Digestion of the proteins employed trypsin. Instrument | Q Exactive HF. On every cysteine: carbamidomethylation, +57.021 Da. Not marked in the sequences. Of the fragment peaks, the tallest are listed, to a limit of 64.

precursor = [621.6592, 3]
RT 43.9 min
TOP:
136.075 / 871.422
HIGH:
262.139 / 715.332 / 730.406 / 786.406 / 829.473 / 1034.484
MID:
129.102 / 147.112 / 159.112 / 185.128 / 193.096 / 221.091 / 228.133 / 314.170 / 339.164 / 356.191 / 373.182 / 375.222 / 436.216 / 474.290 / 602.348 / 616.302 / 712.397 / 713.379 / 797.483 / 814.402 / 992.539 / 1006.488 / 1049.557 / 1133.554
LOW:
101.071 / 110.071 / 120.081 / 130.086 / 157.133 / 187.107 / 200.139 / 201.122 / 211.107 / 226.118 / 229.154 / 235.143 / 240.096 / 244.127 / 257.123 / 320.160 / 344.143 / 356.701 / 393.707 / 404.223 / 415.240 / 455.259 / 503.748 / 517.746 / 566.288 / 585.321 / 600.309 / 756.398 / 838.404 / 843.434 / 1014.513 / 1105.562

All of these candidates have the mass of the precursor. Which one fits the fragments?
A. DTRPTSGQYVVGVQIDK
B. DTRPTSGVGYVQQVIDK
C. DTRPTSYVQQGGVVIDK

Answer: B
Totals of matched b and y ions: 6 for A, 18 for B and 5 for C.

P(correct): 99%
Peak labels: 101.071 = imm Q, 129.102 = y(1)-H2O, 130.086 = y(1)-NH3, 136.075 = imm Y, 147.112 = y(1), 193.096 = internal-GY-CO, 200.139 = internal-VQ-CO, 221.091 = internal-GY, 228.133 = internal-VQ, 244.127 = y(2)-H2O, 257.123 = internal-QQ, 262.139 = y(2), 320.160 = internal-VGY, 356.191 = internal-VQQ, 356.701 = y(6)-H2O++, 373.182 = b(3), 375.222 = y(3), 415.240 = y(7)++, 436.216 = b(9)++, 455.259 = internal-VQQV, 474.290 = y(4), 517.746 = b(10)++, 585.321 = y(5)-NH3, 602.348 = y(5), 712.397 = y(6)-H2O, 713.379 = y(6)-NH3, 715.332 = b(7), 730.406 = y(6), 786.406 = a(8), 814.402 = b(8), 829.473 = y(7), 843.434 = a(9), 871.422 = b(9), 992.539 = y(8), 1006.488 = a(10), 1034.484 = b(10), 1049.557 = y(9), 1105.562 = a(11), 1133.554 = b(11)